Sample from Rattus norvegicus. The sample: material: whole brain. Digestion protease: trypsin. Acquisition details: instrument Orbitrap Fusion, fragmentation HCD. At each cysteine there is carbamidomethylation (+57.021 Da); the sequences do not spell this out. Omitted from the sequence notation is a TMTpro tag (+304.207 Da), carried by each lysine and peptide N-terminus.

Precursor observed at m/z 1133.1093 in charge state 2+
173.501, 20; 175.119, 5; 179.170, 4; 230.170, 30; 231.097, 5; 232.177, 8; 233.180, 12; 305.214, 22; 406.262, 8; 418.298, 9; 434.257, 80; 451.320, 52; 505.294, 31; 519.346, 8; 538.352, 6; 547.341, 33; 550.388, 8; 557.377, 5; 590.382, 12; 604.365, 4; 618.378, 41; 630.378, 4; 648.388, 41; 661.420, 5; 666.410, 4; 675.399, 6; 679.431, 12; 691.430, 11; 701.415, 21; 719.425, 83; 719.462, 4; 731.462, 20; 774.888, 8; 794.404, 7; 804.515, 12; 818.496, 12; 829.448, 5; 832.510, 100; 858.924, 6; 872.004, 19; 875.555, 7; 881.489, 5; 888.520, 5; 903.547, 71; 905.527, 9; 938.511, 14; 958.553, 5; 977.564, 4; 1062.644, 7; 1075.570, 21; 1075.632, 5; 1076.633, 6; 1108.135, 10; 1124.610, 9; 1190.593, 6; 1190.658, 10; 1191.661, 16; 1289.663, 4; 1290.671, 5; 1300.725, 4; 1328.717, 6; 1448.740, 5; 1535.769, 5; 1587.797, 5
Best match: EALLSSAVDHGSDEVK
Confidence in the match: very high, 99%
Competing matches: n/a
Elemental formula: C85[13C]14H163N21[15N]4O34
Precursor mass error: -4.6 ppm
Cleavages seen: 14 of 15
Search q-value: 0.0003
Taxon: Rattus norvegicus
Stretches of unproven order: S12-D13
Ion assignments: 305.214 -> cleaved tag, 406.262 -> a1, 434.257 -> b1, 451.320 -> y1, 505.294 -> b2, 550.388 -> y2, 590.382 -> a3, 618.378 -> b3, 661.420 -> y3-H2O, 679.431 -> y3, 731.462 -> b4, 818.496 -> b5, 881.489 -> y5, 905.527 -> b6, 938.511 -> y6, 958.553 -> b7-H2O, 1075.570 -> y7, 1075.632 -> b8, 1076.633 -> b8+i, 1124.610 -> precursor-NH3²⁺, 1190.593 -> y8, 1190.658 -> b9, 1289.663 -> y9, 1290.671 -> y9+i